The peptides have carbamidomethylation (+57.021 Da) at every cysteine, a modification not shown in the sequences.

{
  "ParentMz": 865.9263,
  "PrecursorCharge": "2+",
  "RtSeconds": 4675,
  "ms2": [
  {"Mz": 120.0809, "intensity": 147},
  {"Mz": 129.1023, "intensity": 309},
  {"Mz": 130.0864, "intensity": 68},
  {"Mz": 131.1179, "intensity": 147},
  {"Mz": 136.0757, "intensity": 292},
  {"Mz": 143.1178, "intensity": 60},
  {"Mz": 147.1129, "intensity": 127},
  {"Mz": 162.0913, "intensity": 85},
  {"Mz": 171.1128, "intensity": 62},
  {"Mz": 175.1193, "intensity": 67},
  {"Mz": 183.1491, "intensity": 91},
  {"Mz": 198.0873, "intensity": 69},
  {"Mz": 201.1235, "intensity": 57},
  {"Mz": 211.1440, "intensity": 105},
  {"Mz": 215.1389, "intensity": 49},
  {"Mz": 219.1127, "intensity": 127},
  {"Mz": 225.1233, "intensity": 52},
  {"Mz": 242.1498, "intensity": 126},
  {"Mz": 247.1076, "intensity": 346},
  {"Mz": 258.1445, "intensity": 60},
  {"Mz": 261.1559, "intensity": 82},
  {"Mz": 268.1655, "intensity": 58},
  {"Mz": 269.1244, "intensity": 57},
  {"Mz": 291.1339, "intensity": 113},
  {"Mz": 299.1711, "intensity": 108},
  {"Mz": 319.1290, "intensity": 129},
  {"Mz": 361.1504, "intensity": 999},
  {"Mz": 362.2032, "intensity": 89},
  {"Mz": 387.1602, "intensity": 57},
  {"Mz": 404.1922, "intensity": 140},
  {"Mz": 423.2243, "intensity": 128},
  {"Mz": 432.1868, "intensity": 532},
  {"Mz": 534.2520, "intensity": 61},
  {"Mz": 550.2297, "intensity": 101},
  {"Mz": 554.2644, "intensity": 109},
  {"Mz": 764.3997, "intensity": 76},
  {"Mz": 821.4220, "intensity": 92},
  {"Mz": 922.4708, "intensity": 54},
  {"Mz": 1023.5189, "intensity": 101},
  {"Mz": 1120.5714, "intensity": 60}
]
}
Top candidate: [Delta:H(2)C(2)]-YGNAYITTGPLMFEK
Estimated probability: 0.90
Lower-ranked matches: none
Modifications: an acetaldehyde adduct on the N-terminus
Calculated mass: 1729.8385 Da
Mass error: -0.3 ppm
Intensity explained: 73%
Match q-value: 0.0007
Observed mass: 1729.838 Da
Stretches of unproven order: Y1-G2, Y5-I6, P10-L11, F13-E14
Peak labels: 147.11 is y1 | 423.22 is y3 | 554.26 is y4 | 764.40 is y6 | 821.42 is y7 | 922.47 is y8 | 1023.52 is y9 | 247.11 is b2 | 361.15 is b3 | 432.19 is b4 | 129.10 is y1-H2O | 130.09 is y1-NH3 | 258.14 is y2-H2O | 162.09 is a1 | 219.11 is a2 | 404.19 is a4 | 183.15 is internal PL-CO | 211.14 is internal PL | 215.14 is internal IT | 268.17 is internal GPL | 120.08 is Imm-F | 136.08 is Imm-Y

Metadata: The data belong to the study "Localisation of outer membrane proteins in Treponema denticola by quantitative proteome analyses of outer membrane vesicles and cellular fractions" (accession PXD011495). Species of origin: Treponema denticola ATCC 35405. Proteolysis was carried out with trypsin. Acquired on Q Exactive.